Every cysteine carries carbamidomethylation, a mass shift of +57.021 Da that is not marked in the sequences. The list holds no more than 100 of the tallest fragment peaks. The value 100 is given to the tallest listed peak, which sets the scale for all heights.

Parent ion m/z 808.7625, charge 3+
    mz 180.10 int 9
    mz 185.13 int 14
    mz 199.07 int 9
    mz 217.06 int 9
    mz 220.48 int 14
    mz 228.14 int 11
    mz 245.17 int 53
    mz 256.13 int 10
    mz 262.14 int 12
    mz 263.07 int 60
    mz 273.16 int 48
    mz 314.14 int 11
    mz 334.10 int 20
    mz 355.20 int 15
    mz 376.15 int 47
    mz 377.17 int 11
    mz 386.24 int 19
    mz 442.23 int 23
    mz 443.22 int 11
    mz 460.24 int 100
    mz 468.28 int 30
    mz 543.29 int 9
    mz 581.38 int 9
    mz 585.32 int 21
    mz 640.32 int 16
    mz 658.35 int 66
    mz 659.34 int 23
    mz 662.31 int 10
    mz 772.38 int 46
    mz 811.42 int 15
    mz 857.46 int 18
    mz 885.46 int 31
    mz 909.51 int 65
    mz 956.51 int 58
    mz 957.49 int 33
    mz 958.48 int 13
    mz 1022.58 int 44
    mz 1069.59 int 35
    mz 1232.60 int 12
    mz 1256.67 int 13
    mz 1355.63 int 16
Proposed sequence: IPSAVLNDVIM[Oxidation]DAIAINPTPTDK
How sure: very likely, 90%
Elemental formula: C106H178N26O36S
Explained intensity: 66%
Organism: Streptococcus pneumoniae
Order not shown by the fragments: I1-V5, L6-V9, M11-A13, P18-T19, P20-T21, D22-K23
Assigned peaks: 460.24 is y4, 658.35 is y6, 909.51 is b9, 263.07 is int M[Oxidation]D, 956.51 is y9, 376.15 is int IM[Oxidation]D, 772.38 is y7, 1022.58 is b10, 1069.59 is y10, 885.46 is y8, 468.28 is b5, 442.23 is y4-18, 334.10 is int M[Oxidation]DA, 640.32 is y6-18, 355.20 is int PSAV, 185.13 is int AI, 262.14 is y2, 228.14 is int LN, 314.14 is int PTD, 256.13 is int PSA

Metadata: This one is from Streptococcus pneumoniae TIGR4. Recorded for this sample: strain: TIGR4; material: purified 70S ribosome; extract: in-gel trypsin digest, three gel slices. The protease here was trypsin. Instrument | Q Exactive HF.